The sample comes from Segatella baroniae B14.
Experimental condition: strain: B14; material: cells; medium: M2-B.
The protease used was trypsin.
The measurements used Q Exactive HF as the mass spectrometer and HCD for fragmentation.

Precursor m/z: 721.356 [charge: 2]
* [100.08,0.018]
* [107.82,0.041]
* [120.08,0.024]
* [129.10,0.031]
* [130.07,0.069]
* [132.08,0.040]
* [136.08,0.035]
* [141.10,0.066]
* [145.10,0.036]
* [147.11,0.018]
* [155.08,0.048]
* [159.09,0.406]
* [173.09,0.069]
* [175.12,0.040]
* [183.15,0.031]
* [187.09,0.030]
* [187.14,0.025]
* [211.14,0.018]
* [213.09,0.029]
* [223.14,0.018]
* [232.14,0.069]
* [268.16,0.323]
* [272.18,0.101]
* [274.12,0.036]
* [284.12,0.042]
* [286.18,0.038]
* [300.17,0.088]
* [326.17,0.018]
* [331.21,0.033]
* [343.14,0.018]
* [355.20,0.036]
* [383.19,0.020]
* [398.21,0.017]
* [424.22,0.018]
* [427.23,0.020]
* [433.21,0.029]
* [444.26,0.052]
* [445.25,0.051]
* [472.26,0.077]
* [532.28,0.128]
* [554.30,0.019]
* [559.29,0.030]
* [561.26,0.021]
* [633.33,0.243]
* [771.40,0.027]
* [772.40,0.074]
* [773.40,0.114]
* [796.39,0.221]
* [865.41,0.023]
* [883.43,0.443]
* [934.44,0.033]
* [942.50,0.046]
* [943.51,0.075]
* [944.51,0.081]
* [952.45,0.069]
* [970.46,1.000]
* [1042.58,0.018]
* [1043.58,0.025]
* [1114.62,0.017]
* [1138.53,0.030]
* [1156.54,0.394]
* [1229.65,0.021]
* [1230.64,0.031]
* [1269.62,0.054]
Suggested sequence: ATLWSSYTSNVGR (very high, 99%)
Mods: none; Calculated monoisotopic mass: 1440.6997 Da; Matched intensity: 77%; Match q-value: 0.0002; Protein's organism: Segatella baroniae; Residues the ladder does not order: A1-T2
Fragment annotation:
136.08 imm Y
145.10 a2
155.08 b2-H2O
159.09 imm W
173.09 b2
175.12 y1
232.14 y2
268.16 b3-H2O
272.18 internal-LW-CO
274.12 internal-WS
286.18 b3
300.17 internal-LW
331.21 y3
433.21 y8-H2O++
444.26 a4
445.25 y4
472.26 b4
532.28 y5
559.29 b5
633.33 y6
796.39 y7
865.41 y8-H2O
883.43 y8
952.45 y9-H2O
970.46 y9
1138.53 y10-H2O
1156.54 y10
1269.62 y11